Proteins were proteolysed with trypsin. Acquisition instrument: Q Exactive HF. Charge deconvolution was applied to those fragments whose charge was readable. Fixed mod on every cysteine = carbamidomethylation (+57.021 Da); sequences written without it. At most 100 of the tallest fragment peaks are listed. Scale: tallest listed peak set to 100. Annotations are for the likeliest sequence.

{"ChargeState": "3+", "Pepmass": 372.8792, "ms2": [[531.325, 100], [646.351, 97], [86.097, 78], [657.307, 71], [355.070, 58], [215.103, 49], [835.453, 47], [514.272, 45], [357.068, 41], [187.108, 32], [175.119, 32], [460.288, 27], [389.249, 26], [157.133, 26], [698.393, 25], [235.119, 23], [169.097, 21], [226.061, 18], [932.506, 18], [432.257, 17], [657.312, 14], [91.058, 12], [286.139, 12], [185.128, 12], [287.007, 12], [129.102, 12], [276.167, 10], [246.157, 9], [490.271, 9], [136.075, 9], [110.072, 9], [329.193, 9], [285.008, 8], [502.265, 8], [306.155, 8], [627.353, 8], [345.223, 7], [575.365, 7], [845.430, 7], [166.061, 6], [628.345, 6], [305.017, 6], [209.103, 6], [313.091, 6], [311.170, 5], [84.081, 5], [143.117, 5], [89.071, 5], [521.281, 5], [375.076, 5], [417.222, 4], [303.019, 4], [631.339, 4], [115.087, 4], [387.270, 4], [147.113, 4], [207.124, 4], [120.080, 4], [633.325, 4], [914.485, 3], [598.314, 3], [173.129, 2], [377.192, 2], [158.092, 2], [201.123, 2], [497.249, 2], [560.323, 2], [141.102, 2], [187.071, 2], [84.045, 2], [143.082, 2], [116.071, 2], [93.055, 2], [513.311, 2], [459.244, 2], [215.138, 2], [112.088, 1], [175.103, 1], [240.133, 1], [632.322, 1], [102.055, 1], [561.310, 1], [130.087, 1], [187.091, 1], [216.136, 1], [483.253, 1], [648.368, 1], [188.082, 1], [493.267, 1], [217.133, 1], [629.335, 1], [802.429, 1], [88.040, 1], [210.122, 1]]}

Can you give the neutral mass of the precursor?
It comes to 1115.616 Da, via (m/z − 1.00728) × 3.

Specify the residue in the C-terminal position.
It is arginine (R).

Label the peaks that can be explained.
175.119 (y1), 417.222 (y3), 514.272 (y4), 627.353 (y5), 698.393 (y6), 835.453 (y7), 932.506 (y8), 185.128 (b2), 210.122 (b4(2+)), 490.271 (b5), 158.092 (y1-NH3), 497.249 (y4-NH3), 157.133 (a2), 306.155 (internal-APH), 377.192 (internal-APHA), 84.045 (immonium Q-NH3), 86.097 (immonium L/I), 110.072 (immonium H), 112.088 (immonium R-NH3)

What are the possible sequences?
IAPHALPNQR
Estimated probability: 99%
Other possibilities: nothing close

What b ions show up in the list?
b2, b4 and b5.

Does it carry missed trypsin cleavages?
None were missed.